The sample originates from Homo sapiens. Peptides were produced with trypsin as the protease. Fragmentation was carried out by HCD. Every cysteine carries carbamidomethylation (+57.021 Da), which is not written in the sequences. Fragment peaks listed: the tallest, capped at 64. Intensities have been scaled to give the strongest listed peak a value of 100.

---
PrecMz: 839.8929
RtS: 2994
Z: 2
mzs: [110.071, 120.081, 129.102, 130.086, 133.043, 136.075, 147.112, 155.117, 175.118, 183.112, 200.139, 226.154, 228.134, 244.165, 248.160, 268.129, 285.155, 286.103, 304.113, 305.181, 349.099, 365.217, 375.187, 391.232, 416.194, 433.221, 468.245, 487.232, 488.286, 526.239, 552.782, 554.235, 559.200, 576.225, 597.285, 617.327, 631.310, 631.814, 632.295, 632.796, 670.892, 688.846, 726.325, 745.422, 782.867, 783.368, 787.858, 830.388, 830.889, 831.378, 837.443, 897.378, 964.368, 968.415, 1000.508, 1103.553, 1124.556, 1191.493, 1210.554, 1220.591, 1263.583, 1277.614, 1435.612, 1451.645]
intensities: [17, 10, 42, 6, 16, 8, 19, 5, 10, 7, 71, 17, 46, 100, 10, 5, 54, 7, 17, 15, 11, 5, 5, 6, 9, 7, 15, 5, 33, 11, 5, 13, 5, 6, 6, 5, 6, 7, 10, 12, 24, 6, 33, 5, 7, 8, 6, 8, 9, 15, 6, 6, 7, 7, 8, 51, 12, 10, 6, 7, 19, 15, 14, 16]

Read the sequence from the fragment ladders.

The precursor's neutral mass is 1677.771 Da, given m/z 839.8929 and charge 2+.

y ions read from the C-terminal end; the starting point is water plus a proton (19.018):
y1 147.112: +128.094 = K
y2 244.165: +97.053 = P
y3 391.232: +147.067 = F
y4 488.286: +97.054 = P
y5 617.327: +129.041 = E
y6 745.422: +128.095 = K
y? 1103.553: +358.131 = a gap, not read here
y? 1263.583: +160.030 = C(+57.02)
y? 1451.645: +188.062 = a mass that would fit G + M, or S + T
Remainder from the last y ion to MH+: 227.13 = a mass that would fit A + R, or L/I + N, or Q + V

b series, read from the N-terminus, beginning at a proton (1.007):
b2 228.134: +227.127 = a mass that would fit A + R, or L/I + N, or Q + V
b3 285.155: +57.021 = G
b4 416.194: +131.039 = M
b5 576.225: +160.031 = C(+57.02)
b? 1191.493: +615.268 = a gap, not read here
b? 1435.612: +244.119 = a mass that would fit F + P, or L/I + M
Subtract the last b ion from the whole peptide (MH+, less water): 225.16 = a mass that would fit K + P

Sequence with mass gaps: [227.127]GMC[358.131]KEPFPK.

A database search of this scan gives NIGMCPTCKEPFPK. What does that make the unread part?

NI weighs 227.127, for the gap of 227.127.
PTC[Carbamidomethyl] weighs 358.131, for the gap of 358.131.
Its calculated mass is 1677.768 Da, and the precursor gives 1677.771.

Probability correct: 0.99
Labelled peaks:
120.081 → imm(F)
129.102 → y1-H2O
130.086 → y1-NH3
133.043 → imm(C(cam))
147.112 → y1
200.139 → a2
226.154 → y2-H2O
228.134 → b2
244.165 → y2
268.129 → b3-NH3
285.155 → b3
349.099 → int(GMC)
391.232 → y3
416.194 → b4
487.232 → int(PTCK)
488.286 → y4
559.200 → b5-NH3
576.225 → b5
617.327 → y5
632.295 → y10^2+
632.796 → y10^2+ 13C
726.325 → y12^2+
745.422 → y6
782.867 → y13^2+
783.368 → y13^2+ 13C
830.889 → parent-H2O^2+
831.378 → parent-NH3^2+
1103.553 → y9
1191.493 → b10
1263.583 → y10
1435.612 → b12
1451.645 → y12
Probably mixed in: TSDVGGYYYEKIER (2+), giving y1 175.118, b3 304.113, y6 837.443, y7 1000.508, y9 1220.591, y10 1277.614